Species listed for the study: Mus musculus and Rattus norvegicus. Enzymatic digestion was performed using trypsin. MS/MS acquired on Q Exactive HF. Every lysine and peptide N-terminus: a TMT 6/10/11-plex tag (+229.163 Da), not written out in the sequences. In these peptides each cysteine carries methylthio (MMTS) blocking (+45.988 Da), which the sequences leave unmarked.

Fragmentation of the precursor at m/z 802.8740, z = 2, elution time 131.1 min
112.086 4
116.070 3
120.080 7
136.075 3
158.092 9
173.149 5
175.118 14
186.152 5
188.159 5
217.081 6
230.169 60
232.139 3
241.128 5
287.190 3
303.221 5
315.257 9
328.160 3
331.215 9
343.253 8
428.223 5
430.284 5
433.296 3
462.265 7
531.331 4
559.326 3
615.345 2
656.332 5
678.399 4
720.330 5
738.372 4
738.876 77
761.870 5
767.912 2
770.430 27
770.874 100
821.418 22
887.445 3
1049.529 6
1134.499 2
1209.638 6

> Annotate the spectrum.
immonium R-NH3 112.086, immonium F 120.080, y1-NH3 158.092, y1 175.118, whole tag 230.169, a1 315.257, b1 343.253, b2 430.284, a3 531.331, b3 559.326, y6-CH4SO 720.330, precursor-CH4SO^2 770.874, b5 821.418, b7 1049.529

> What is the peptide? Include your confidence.
LSEFDVEM(ox)SM(ox)R
Est. probability: 0.99

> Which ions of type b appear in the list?
b1, b2, b3, b5 and b7.